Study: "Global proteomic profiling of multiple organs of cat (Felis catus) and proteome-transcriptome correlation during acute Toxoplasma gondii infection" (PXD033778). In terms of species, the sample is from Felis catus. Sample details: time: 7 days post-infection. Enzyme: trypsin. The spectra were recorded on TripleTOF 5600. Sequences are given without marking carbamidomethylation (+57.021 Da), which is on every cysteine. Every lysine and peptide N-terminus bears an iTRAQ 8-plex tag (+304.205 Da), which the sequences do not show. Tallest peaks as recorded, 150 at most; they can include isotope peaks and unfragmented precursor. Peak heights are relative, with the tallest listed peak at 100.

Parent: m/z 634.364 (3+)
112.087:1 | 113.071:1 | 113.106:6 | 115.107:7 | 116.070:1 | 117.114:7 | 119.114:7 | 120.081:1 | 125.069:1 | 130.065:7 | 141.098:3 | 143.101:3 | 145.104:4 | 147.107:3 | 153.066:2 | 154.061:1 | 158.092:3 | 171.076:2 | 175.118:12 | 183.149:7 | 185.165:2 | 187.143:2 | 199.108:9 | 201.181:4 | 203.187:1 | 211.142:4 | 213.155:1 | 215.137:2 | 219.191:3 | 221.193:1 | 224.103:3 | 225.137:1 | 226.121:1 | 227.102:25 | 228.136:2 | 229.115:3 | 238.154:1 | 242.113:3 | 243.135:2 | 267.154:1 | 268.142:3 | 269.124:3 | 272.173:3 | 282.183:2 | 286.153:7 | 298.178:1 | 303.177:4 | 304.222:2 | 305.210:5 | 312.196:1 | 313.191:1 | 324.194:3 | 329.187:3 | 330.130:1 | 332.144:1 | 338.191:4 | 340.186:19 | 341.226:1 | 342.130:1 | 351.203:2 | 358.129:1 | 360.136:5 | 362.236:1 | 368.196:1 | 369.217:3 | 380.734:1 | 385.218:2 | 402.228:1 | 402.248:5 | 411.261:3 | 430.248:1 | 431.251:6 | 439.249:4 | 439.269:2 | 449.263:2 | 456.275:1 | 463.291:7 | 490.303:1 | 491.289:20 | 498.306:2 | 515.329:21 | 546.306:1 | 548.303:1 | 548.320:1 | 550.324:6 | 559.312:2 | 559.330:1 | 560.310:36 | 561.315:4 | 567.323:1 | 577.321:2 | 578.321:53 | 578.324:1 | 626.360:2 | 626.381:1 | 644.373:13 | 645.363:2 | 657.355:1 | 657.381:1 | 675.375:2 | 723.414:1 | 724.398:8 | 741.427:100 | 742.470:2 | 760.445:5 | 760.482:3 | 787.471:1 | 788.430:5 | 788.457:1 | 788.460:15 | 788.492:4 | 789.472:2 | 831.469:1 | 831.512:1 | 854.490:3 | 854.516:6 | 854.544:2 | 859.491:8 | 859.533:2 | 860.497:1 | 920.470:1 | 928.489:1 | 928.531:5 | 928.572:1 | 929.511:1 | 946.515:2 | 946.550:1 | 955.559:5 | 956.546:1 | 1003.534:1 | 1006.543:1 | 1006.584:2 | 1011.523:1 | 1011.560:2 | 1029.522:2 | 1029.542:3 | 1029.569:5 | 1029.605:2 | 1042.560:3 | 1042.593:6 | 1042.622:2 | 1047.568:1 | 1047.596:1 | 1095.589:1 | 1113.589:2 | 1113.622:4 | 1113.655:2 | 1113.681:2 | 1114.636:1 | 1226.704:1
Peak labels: 175.12 [y1], 303.18 [y2], 402.25 [y3], 515.33 [y4], 644.37 [y5], 741.43 [y6], 854.52 [y7], 955.56 [y8], 1042.59 [y9], 1113.62 [y10], 1226.70 [y11], 491.29 [b1], 578.32 [b2], 675.38 [b3], 788.46 [b4], 859.49 [b5], 946.52 [b6], 1047.60 [b7], 158.09 [y1-NH3], 286.15 [y2-NH3], 385.22 [y3-NH3], 498.31 [y4-NH3], 626.36 [y5-H2O], 723.41 [y6-H2O], 724.40 [y6-NH3], 548.30 [y10-H2O(2+)], 560.31 [b2-H2O], 657.36 [b3-H2O], 928.53 [b6-H2O], 1029.57 [b7-H2O], 463.29 [a1], 550.32 [a2], 183.15 [int PI-CO], 187.14 [int TL-CO], 199.11 [int PE-CO], 211.14 [int PI], 215.14 [int TL], 227.10 [int PE], 228.14 [int VQ], 243.14 [int EL], 282.18 [int PIA], 298.18 [int SPI], 340.19 [int LPE], 112.09 [imm R-NH3], 305.21 [cleaved tag], 113.11 [tag reporter], 115.11 [tag reporter], 117.11 [tag reporter], 119.11 [tag reporter], 561.32 [b2-H2O isotope], 860.50 [b5 isotope]
Hits:
1. WSPIASTLPELVQR: 0.99
Modifications: only the fixed ones; Theoretical neutral mass: 1900.0725 Da; Share of listed intensity explained: 71%; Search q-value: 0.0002; Protein: Dynactin subunit 2 (DCTN2, A0ABI7YXV2); Organism: Felis catus; Observed mass: 1900.070 Da